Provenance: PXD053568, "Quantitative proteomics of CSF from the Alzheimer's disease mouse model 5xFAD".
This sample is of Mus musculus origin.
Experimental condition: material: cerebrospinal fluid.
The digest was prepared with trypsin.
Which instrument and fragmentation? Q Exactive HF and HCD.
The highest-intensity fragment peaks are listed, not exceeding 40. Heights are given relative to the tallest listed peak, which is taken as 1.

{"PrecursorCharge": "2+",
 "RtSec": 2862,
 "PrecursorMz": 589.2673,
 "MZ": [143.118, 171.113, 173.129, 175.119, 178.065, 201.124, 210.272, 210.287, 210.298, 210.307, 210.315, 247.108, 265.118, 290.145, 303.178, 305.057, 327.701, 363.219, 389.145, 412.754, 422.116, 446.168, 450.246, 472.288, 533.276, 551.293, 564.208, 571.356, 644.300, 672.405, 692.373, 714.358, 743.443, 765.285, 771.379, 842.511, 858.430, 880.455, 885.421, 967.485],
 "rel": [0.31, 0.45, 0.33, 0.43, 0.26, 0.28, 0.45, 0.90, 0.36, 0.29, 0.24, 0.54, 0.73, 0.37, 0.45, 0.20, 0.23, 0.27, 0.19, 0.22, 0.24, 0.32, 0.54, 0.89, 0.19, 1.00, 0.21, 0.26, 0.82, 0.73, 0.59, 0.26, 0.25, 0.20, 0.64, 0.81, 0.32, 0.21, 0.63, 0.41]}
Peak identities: y1 (175.119), y4 (450.246), y5 (551.293), y6 (714.358), y7 (771.379), y8 (885.421), b3-H2O (389.145), b4-H2O (446.168), a2 (265.118)
Best match: EYNGYTGAFR
Confidence: confident
Lower-ranked matches: none close
Mods: none
Formula: C53H72N14O17
Calculated mass: 1176.5200 Da
Error: +0.1 ppm
Bonds covered: 6 of 9
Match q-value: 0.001
Neutral mass: 1176.520 Da